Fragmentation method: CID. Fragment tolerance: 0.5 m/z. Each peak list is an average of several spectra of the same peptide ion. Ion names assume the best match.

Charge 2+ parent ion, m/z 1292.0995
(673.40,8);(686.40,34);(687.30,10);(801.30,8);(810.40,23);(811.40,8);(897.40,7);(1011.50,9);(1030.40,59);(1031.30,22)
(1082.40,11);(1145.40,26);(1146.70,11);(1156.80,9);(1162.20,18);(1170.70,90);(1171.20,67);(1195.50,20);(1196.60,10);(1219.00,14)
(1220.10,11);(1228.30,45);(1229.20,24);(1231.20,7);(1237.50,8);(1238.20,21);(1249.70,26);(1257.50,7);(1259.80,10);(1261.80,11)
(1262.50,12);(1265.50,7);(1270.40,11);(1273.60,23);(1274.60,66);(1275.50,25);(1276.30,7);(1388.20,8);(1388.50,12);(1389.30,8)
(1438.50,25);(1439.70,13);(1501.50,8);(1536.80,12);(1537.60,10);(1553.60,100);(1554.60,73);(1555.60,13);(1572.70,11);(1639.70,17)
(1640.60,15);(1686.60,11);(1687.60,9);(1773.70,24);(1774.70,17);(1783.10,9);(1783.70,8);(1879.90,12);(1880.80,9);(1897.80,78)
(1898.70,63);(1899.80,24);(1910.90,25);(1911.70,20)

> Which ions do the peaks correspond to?
686.40: y6 | 801.30: y7 | 1030.40: y9 | 1145.40: y10 | 1274.60: y11 | 1388.50: y12 | 1501.50: y13 | 1572.70: y14 | 1686.60: y15 | 1773.70: y16 | 1910.90: y17 | 1170.70: y21++ | 1228.30: y22++ | 673.40: b6 | 810.40: b7 | 897.40: b8 | 1011.50: b9 | 1082.40: b10 | 1195.50: b11 | 1438.50: b13 | 1553.60: b14 | 1897.80: b17 | 1257.50: y11-NH3 | 1219.00: y22-H2O++ | 687.30: y6 iso1 | 811.40: b7 iso1 | 1031.30: y9 iso1 | 1196.60: b11 iso1 | 1275.50: y11 iso1 | 1389.30: y12 iso1 | 1439.70: b13 iso1 | 1554.60: b14 iso1 | 1687.60: y15 iso1 | 1774.70: y16 iso1 | 1898.70: b17 iso1

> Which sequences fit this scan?
KDTQTVHSNALNEDTQDELGDPR, 0.99

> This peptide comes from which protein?
Alpha-2-macroglobulin receptor-associated protein (Lrpap1, Q99068), residues 131 to 153.

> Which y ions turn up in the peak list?
y6, y7, y9, y10, y11, y12, y13, y14, y15, y16, y17, y21 and y22.

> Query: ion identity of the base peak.
m/z 1553.60 is identified as b14, representing the first 14 residues (KDTQTVHSNALNED), charge 1+.